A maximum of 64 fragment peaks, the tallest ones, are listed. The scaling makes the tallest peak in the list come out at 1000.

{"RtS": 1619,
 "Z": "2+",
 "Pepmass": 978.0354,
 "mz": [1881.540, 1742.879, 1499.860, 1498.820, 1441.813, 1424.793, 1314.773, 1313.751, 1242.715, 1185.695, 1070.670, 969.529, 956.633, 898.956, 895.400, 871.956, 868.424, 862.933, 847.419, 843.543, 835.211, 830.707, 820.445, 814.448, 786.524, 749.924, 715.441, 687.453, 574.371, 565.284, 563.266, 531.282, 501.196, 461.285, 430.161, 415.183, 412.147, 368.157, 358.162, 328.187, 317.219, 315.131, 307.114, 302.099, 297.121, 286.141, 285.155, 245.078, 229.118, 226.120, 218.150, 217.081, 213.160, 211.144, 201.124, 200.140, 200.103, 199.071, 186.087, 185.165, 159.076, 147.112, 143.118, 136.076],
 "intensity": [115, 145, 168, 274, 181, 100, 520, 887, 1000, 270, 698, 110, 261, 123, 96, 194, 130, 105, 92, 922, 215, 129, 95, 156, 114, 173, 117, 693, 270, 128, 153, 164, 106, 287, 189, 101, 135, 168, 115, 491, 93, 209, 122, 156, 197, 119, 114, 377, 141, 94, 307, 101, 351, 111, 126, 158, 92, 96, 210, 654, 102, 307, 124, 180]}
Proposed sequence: VLDEGQAGDNIGVLLRGTK
ID confidence: confident, 99%
Modifications: none
Error: +4.0 ppm
Share of listed intensity explained: 72%
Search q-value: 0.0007
Protein's organism: Nitrospira moscoviensis
Ion assignments:
y1	147.112
internal GT	159.076
a2	185.165
internal GQ	186.087
internal QA	200.103
internal LD-CO	201.124
b2	213.160
internal DE-CO	217.081
internal LD	229.118
internal DE	245.078
internal NIG	285.155
internal EGQ-H2O	297.121
internal DEG	302.099
internal EGQ	315.131
b3	328.187
internal LDE	358.162
internal LDEG	415.183
internal DEGQ	430.161
y4	461.285
y5	574.371
y6	687.453
y15++	749.924
y7	786.524
y16++	814.448
y8	843.543
y17++	871.956
y9	956.633
p-NH3++	969.529
y10	1070.670
y11	1185.695
y12	1242.715
y13	1313.751
y14-NH3	1424.793
y14	1441.813
y15	1498.820
y17	1742.879

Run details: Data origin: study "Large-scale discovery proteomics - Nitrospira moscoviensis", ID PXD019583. The sample is from Nitrospira moscoviensis. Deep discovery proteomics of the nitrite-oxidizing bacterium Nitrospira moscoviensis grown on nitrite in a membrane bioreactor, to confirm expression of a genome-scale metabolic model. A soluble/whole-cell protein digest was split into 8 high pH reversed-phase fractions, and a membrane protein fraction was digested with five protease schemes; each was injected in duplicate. Sample details: strain: M-1; genome: NZ_CP011801.1; material: cells; medium: NOB mineral salts medium with nitrite; setting: membrane bioreactor, steady state; extract: membrane protein fraction (DDM solubilised). Proteins were digested with trypsin. Instrument: Q Exactive.